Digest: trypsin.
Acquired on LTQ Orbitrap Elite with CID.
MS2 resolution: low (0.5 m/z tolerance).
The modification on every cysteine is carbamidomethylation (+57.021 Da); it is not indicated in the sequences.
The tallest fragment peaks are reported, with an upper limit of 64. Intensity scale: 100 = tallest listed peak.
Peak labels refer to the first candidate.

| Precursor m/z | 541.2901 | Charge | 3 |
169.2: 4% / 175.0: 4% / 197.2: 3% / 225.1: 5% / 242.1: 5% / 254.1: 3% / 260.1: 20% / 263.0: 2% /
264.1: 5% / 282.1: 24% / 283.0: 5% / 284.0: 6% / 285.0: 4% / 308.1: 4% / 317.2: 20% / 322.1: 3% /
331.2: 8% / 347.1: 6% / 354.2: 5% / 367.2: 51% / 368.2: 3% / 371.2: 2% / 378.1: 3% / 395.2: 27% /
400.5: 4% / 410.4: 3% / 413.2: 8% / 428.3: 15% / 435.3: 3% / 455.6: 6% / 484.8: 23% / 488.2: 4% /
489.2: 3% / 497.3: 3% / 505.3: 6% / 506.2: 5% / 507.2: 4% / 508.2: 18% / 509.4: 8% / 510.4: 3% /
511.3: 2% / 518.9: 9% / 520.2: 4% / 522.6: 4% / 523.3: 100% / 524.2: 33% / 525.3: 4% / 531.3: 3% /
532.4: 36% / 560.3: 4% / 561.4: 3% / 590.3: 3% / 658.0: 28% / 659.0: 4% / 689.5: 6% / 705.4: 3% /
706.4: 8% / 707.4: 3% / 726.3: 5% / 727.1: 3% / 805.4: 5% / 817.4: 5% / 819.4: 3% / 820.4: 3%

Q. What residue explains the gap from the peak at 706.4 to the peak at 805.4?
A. Observed 99.0, residue mass 99.1, matched to valine (V).

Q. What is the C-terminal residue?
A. Residue: lysine (K).

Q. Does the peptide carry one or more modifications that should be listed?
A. Negative.

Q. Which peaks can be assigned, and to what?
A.
y7: 817.4
y9(2+): 508.2
y12(2+): 658.0
y13(3+): 484.8
b3: 308.1
b7: 706.4
b8: 805.4
b7 M+1: 707.4

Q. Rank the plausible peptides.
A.
1) VAHPSDVVQEGEKVK | 99%

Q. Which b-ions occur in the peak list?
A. b3, b7 and b8.

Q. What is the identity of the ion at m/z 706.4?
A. You are looking at b7 at m/z 706.4, which corresponds to the first 7 residues (VAHPSDV), charge 1+.

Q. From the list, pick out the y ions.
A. y7, y9, y12 and y13.